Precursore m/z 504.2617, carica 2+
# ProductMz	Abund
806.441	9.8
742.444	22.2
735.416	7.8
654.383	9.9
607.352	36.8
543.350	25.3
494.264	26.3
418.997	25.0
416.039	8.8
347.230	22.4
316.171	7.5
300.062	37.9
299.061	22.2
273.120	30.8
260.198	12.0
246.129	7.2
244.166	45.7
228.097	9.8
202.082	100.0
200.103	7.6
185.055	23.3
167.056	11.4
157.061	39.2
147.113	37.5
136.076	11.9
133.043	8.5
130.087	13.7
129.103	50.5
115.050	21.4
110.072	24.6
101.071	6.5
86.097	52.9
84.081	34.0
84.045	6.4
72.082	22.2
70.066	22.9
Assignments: {"147.113": "y1 +K", "260.198": "y2 +I", "347.230": "y3 +S", "494.264": "y4 +M[+15.9949]", "607.352": "y5 +I", "735.416": "y6 +Q", "806.441": "y7 +A", "202.082": "b2 +SN", "273.120": "b3 +A", "129.103": "y1-H2O", "130.087": "y1-NH3", "543.350": "y5-CH4SO", "742.444": "y7-CH4SO", "185.055": "b2-NH3", "200.103": "int AQ", "84.045": "imm. Q-NH3", "84.081": "imm. K-NH3", "86.097": "imm. L/I", "101.071": "imm. Q"}
Candidate sequences:
1) SNAQIM[+15.9949]SIK - 99%
Precursor mass error: -2.9 ppm
Share of listed intensity explained: 61%
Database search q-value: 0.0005
From protein: Annexin (DPMN_055249, A0A9D4HQH4)
Order taken from the database: S1-N2

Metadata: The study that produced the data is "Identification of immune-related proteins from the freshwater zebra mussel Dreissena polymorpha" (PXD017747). Sample: Dreissena polymorpha. Proteolytic enzyme: trypsin. Acquisition instrument: Q Exactive HF.